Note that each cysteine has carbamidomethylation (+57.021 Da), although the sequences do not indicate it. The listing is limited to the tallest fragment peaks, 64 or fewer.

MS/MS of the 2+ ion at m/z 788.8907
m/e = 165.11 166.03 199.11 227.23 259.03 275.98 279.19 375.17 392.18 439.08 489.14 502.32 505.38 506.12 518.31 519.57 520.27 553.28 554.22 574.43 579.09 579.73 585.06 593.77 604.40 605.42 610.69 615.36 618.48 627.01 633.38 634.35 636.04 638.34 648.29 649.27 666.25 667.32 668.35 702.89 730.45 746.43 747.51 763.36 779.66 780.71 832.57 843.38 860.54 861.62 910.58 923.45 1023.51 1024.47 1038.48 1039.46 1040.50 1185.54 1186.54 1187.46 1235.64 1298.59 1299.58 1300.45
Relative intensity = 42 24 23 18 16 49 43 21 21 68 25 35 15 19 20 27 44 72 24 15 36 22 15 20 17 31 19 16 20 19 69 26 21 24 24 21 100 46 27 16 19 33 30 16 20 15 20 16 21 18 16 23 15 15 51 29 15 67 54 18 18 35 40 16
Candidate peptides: {"M(ox)QYNIKEDFLIF": 0.99}
Mods: oxidation on M1
Elemental formula: C74H109N15O21S
Monoisotopic mass: 1575.7643 Da
Matched intensity: 42%
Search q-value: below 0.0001
Precursor neutral mass: 1575.767 Da
Residues the ladder does not order: M1-Q2, K6-E7, I11-F12
Fragment ions: 279.19 = y2, 392.18 = y3, 1024.47 = y8, 275.98 = b2, 439.08 = b3, 553.28 = b4, 666.25 = b5, 923.45 = b7, 1038.48 = b8, 1185.54 = b9, 1298.59 = b10, 259.03 = b2-NH3, 648.29 = b5-H2O, 638.34 = a5, 554.22 = b4 isotope, 667.32 = b5 isotope, 1039.46 = b8 isotope, 1186.54 = b9 isotope

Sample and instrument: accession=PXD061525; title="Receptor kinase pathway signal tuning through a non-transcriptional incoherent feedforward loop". The biological source of the sample is Arabidopsis thaliana. Experimental condition: treatment: CLE45 peptide; material: roots; dose: 20 nM; time: 3 h treatment; extract: anti-GFP immunoprecipitate, gel lane 15-250 kDa. Digest: trypsin. The experiment used Orbitrap Fusion as its mass spectrometer. Fragment tolerance: 0.5 m/z.